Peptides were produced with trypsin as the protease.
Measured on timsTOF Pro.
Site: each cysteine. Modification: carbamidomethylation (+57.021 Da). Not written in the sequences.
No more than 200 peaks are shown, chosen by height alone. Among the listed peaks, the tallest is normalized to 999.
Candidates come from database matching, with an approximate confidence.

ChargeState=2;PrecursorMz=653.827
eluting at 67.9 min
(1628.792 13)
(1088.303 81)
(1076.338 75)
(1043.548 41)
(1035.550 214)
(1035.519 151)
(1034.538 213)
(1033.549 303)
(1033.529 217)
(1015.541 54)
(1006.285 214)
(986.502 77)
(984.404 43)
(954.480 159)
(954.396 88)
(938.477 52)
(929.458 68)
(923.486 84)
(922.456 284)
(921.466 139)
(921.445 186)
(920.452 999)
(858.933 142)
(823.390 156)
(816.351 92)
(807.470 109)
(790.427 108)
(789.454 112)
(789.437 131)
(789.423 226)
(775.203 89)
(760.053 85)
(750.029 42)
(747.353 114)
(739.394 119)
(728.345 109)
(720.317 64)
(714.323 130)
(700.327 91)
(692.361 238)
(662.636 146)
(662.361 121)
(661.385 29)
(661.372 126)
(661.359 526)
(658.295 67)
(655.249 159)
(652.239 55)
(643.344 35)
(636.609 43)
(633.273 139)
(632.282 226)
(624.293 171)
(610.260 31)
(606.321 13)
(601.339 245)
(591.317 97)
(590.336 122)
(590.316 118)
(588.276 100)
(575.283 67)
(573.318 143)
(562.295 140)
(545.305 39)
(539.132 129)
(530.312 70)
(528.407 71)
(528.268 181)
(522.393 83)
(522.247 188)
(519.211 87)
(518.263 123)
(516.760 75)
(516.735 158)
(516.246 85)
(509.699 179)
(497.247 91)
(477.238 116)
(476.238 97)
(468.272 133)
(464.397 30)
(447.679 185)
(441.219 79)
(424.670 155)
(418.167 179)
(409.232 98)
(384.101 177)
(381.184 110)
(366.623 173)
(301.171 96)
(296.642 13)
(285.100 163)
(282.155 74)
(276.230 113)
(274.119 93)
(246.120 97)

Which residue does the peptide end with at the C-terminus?
Lysine (K).

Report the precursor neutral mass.
Neutral mass = 2 × (m/z − 1.00728) = 1305.639 Da.

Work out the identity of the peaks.
477.238 -> y4 | 590.336 -> y5 +L | 661.372 -> y6 +A | 789.423 -> y7 +Q | 920.452 -> y8 +M | 1033.549 -> y9 +I | 274.119 -> b2 +SW | 643.344 -> y6-H2O | 1015.541 -> y9-H2O | 246.120 -> a2 | 790.427 -> y7 iso1

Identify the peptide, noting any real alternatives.
SWIMQALGSWK, high, 99%

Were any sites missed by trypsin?
It has none.

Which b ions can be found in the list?
b2.

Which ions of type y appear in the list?
y4, y5, y6, y7, y8 and y9.